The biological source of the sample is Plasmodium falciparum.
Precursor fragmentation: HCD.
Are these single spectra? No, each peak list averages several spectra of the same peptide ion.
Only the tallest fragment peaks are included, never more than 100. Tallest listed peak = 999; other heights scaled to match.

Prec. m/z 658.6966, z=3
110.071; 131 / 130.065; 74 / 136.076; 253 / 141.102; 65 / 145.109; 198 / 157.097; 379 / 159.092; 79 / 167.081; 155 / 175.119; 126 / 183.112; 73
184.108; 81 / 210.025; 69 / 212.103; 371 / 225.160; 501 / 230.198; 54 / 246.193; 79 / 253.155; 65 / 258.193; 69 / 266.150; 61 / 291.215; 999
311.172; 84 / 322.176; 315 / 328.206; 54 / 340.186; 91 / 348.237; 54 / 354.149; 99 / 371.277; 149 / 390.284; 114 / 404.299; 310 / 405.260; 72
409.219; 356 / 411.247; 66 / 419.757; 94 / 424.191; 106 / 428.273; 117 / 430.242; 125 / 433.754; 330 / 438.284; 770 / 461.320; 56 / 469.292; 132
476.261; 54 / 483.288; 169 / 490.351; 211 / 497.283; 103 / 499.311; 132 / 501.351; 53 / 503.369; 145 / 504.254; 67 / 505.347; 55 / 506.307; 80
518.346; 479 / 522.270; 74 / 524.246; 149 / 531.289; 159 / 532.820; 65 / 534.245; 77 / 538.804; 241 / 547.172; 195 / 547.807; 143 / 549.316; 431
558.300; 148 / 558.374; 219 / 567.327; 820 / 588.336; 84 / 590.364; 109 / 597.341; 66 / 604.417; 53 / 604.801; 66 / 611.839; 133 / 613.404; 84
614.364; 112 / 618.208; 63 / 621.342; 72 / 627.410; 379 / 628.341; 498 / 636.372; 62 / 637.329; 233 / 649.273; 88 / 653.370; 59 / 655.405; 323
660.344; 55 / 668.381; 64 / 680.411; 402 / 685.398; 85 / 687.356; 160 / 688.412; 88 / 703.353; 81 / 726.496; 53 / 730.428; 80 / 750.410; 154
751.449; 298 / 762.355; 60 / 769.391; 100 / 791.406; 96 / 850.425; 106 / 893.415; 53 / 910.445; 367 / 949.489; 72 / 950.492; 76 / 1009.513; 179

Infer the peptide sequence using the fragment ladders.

Precursor m/z 658.6966 at 3+ works out to 1973.068 Da neutral mass.

Take water plus a proton (19.018) as the start and read the y series from the C-terminus:
y1 175.119: +156.101 = R
y3 409.219: +234.100 = a gap (could be A + Y, or F + S, or H + P, in either order)
y4 524.246: +115.027 = D
y5 637.329: +113.083 = L/I
y6 750.410: +113.081 = L/I
y? 910.445: +160.035 = a gap (could be C + G, in either order)
y? 1009.513: +99.068 = V
Spacing between the final y ion and MH+: 964.56 = a gap (residues unknown)

Reading from the N-terminal end, the b series starts at a proton (1.007):
b1 258.193: +257.186 = L/I with the terminal +144.10
b2 371.277: +113.084 = L/I
b3 518.346: +147.069 = F
b4 655.405: +137.059 = H

The complement of y 1009.513 lies 310.16 from b 655.405: a gap (residues unknown)

Sequence with mass gaps: (itraq4)-LLFH[gap 310.16]V[gap 160.035]LLD[gap 234.100]R. L is written for L/I.

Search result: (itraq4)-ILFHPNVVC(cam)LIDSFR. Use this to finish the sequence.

PNV weighs 310.164, for the gap of 310.16.
C(cam) weighs 160.031, for the gap of 160.035.
SF weighs 234.100, for the gap of 234.100.
Peptide mass: 1973.068 Da (calculated).

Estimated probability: 99%
Marked peaks: [(110.071, "imm(H)"), (145.109, "tag ion"), (175.119, "y1+"), (230.198, "a1+"), (258.193, "b1+"), (311.172, "internal-PNV"), (328.206, "b4++"), (371.277, "b2+"), (409.219, "y3+"), (433.754, "b6++"), (483.288, "b7++"), (490.351, "a3+"), (518.346, "b3+"), (524.246, "y4+"), (532.820, "b8++"), (627.410, "a4+"), (637.329, "y5+"), (655.405, "b4+"), (660.344, "y11++"), (750.410, "y6+"), (893.415, "y7-NH3+"), (910.445, "y7+"), (1009.513, "y8+")]